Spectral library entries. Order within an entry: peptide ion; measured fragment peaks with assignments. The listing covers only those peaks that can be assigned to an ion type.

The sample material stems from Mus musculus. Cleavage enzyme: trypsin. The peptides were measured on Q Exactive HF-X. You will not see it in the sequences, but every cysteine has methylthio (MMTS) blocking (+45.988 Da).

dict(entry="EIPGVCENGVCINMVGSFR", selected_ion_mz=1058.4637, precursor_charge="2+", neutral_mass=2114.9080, msms=[(127.087,6,"int(PG-CO)"),(155.082,85,"int(PG)"),(175.119,13,"y1"),(215.139,33,"a2"),(243.134,6,"b2"),(254.150,54,"int(PGV)"),(279.047,6,"int(CE)"),(322.189,6,"y2"),(379.198,4,"b4-H2O"),(403.146,13,"int(PGVC)"),(409.220,7,"y3"),(466.241,47,"y4"),(532.191,25,"int(PGVCE)"),(565.310,18,"y5"),(646.231,6,"int(PGVCEN)"),(696.352,15,"y6"),(810.395,40,"y7"),(923.476,21,"y8"),(928.889,8,"y17-NH3²⁺"),(1072.475,100,"y9"),(1171.542,20,"y10"),(1228.565,63,"y11"),(1342.607,49,"y12"),(1454.626,4,"y13-NH3"),(1471.655,12,"y13"),(1603.611,6,"y14-NH3"),(1620.648,68,"y14"),(1776.750,4,"y16"),(1873.792,89,"y17")])
ID confidence: 99%

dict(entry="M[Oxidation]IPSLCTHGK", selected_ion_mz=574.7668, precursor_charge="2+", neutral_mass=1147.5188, msms=[(110.072,5,"imm(H)"),(204.134,6,"y2"),(233.132,100,"a2"),(261.127,6,"b2"),(341.192,13,"y3"),(444.708,6,"y8²⁺"),(704.325,5,"y6"),(791.350,8,"y7"),(888.409,43,"y8")])
ID confidence: 99%